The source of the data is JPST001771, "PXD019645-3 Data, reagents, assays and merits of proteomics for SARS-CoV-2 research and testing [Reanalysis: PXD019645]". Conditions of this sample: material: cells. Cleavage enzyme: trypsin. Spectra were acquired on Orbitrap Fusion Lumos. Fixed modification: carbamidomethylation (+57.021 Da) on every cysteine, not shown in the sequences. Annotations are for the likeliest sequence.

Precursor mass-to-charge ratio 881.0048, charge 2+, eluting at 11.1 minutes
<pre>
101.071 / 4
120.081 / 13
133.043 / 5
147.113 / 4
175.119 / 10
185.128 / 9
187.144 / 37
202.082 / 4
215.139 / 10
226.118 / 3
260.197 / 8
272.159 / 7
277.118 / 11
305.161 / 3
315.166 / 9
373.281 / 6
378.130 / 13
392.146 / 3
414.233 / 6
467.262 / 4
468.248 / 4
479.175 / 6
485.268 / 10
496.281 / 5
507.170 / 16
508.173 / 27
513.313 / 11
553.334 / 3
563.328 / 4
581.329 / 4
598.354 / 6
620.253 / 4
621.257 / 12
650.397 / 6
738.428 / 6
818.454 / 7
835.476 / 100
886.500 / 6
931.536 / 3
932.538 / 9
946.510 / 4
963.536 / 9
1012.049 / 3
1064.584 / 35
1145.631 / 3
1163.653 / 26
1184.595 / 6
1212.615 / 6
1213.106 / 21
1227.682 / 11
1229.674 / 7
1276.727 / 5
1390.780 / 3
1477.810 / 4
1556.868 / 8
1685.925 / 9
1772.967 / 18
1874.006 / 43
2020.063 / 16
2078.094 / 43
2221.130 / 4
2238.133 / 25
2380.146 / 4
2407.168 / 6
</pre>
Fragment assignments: y1 +R at 175.12, y5 at 513.31, y7 +PQ at 738.43, y8 +P at 835.48, y9 +Q at 963.54, y10 +T at 1064.58, y11 +V at 1163.65, y12 +I at 1276.73, y13 +N at 1390.78, y14 +S at 1477.81, b2 +IA at 185.13, b5 +VSN at 485.27, b6 +I at 598.35, y8-NH3 at 818.45, y9-NH3 at 946.51, y11-H2O at 1145.63, b5-H2O at 467.26, b5-NH3 at 468.25, b6-NH3 at 581.33, int(PGA) at 226.12, int(SNI) at 315.17, int(VSNI) at 414.23, Imm-Q at 101.07
Putative peptide: IAVSNIVTQPPQPGAIR (0.99)
PTMs: none
Precursor mass error: +0.3 ppm
Measured neutral mass: 1759.995 Da